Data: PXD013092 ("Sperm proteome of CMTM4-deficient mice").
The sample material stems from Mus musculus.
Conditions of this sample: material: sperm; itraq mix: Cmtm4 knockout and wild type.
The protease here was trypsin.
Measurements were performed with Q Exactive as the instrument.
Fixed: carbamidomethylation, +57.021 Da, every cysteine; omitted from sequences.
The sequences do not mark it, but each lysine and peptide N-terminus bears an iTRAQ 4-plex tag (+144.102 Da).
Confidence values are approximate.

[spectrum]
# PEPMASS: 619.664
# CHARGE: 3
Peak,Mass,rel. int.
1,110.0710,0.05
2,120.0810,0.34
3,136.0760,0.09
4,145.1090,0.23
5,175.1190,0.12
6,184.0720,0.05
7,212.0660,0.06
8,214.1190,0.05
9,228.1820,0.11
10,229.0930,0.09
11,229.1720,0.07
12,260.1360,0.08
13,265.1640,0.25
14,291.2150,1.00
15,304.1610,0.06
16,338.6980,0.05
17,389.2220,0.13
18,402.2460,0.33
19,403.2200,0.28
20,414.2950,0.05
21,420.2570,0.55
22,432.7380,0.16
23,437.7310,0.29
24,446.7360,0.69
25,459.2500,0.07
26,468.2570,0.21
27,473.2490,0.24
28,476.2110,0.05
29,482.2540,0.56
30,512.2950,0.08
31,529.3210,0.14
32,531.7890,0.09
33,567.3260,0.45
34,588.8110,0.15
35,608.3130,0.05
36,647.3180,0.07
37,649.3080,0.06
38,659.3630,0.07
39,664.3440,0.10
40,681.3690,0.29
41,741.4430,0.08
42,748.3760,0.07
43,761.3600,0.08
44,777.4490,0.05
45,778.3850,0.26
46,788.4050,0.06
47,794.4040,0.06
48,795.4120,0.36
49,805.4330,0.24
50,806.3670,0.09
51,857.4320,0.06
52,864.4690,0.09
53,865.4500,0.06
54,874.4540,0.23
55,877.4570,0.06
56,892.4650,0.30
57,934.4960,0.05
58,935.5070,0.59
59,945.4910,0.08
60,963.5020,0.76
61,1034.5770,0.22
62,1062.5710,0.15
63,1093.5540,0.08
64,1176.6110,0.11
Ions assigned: 120.0810 imm F, 145.1090 whole tag, 214.1190 VN internal, 229.0930 NN internal, 265.1640 b3^2+, 291.2150 y1, 338.6980 b4^2+, 402.2460 y2-H2O, 403.2200 b5^2+, 414.2950 b2, 420.2570 y2, 437.7310 b6-H2O^2+, 446.7360 b6^2+, 473.2490 b7-H2O^2+, 482.2540 b7^2+, 512.2950 b3-NH3, 529.3210 b3, 531.7890 b8^2+, 567.3260 y3, 588.8110 b9^2+, 659.3630 b4-NH3, 664.3440 y4-NH3, 681.3690 y4, 778.3850 y5-NH3, 788.4050 b5-NH3, 795.4120 y5, 805.4330 b5, 864.4690 a6, 874.4540 b6-H2O, 877.4570 y6-NH3, 892.4650 b6, 935.5070 a7, 945.4910 b7-H2O, 963.5020 b7, 1034.5770 a8, 1062.5710 b8, 1176.6110 b9
Peptide call: LRDFESAVNNFEK [confident]
Explained intensity: 82%
Cleavages seen: 11 of 12
Source protein: Outer dynein arm-docking complex subunit 4 (Odad4, Q9D4B2)
Taxon: Mus musculus
Measured neutral mass: 1855.970 Da